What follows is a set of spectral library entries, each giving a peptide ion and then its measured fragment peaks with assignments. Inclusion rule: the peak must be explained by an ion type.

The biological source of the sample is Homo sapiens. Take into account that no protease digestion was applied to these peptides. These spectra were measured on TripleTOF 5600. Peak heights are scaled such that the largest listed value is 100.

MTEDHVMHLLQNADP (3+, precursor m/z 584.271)
110.0720	21	imm. H
116.0710	74	y1
231.0960	53	y2
713.2940	16	b6
725.3370	42	b12^2
760.8350	13	b13^2
818.3720	100	b14^2
844.3300	30	b7
953.4020	36	a8
981.3920	34	b8
1066.4720	14	a9
1094.4930	53	b9
1207.5560	18	b10
1335.5940	35	b11
1449.6541	26	b12
1520.6949	38	b13
1635.7140	38	b14
Reliability: 99%